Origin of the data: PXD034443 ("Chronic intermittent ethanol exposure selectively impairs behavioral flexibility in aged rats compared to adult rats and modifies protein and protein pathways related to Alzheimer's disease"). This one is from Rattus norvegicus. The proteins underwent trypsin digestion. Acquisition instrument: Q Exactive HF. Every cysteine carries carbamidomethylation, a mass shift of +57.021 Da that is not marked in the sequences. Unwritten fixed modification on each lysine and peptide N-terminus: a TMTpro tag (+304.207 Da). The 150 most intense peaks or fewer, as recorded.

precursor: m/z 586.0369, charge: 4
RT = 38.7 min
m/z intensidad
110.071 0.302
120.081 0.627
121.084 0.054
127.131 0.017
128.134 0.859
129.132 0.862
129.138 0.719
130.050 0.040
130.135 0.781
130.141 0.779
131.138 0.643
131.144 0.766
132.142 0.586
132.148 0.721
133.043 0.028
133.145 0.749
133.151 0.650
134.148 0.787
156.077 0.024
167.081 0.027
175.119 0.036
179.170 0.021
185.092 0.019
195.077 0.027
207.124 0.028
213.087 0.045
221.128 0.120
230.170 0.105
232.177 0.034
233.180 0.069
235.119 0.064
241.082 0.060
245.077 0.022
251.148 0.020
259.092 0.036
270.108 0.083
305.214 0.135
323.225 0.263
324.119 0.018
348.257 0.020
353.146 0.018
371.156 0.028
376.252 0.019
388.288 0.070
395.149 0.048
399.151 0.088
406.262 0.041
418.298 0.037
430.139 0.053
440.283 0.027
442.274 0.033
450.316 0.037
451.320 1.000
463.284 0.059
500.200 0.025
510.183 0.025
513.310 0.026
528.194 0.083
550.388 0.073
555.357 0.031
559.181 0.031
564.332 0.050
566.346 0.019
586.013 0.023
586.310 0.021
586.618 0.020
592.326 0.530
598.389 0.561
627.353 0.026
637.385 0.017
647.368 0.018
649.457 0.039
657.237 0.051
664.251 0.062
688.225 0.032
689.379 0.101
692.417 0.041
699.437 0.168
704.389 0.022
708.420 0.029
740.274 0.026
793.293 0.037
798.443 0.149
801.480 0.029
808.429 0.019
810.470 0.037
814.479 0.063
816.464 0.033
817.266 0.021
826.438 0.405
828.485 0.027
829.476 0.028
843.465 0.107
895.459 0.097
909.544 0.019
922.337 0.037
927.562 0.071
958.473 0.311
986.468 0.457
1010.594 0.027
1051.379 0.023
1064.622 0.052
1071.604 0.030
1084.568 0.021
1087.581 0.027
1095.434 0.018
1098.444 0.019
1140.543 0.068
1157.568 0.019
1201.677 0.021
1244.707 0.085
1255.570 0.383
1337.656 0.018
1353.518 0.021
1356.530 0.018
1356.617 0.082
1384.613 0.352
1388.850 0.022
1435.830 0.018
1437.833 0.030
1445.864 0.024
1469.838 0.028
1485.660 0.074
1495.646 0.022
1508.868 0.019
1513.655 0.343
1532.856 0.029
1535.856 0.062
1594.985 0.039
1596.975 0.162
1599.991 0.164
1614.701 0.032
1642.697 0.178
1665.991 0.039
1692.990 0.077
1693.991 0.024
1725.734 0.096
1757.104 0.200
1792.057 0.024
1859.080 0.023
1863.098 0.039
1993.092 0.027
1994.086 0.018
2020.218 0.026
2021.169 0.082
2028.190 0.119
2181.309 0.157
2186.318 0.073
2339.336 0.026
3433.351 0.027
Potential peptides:
1. TGEPHCPGDEEETFK (0.99)
Error: -0.2 ppm
Peak annotations: 110.071 = imm H | 120.081 = imm F | 121.084 = imm F isotope | 127.131 = reporter | 128.134 = reporter | 129.132 = reporter | 129.138 = reporter | 130.135 = reporter | 130.141 = reporter | 131.138 = reporter | 131.144 = reporter | 132.142 = reporter | 132.148 = reporter | 133.043 = imm C(cam) | 133.145 = reporter | 133.151 = reporter | 134.148 = reporter | 207.124 = internal-PH-CO | 235.119 = internal-PH | 241.082 = internal-EE-H2O | 245.077 = internal-DE | 259.092 = internal-EE | 270.108 = internal-PGD | 305.214 = cleaved tag | 395.149 = internal-PHC | 399.151 = internal-PGDE | 406.262 = b1 | 430.139 = internal-CPGD | 451.320 = y1 | 463.284 = b2 | 528.194 = internal-PGDEE | 564.332 = a3 | 592.326 = b3 | 598.389 = y2 | 657.237 = internal-PGDEEE | 664.251 = internal-PHCPGD | 689.379 = b4 | 699.437 = y3 | 798.443 = a5 | 808.429 = b5-H2O | 810.470 = y4-H2O | 826.438 = b5 | 828.485 = y4 | 958.473 = a6 | 986.468 = b6 | 1140.543 = b8 | 1255.570 = b9 | 1337.656 = y9-H2O | 1356.617 = a10 | 1384.613 = b10 | 1485.660 = a11 | 1495.646 = b11-H2O | 1513.655 = b11 | 1614.701 = a12 | 1642.697 = b12 | 1725.734 = b13-H2O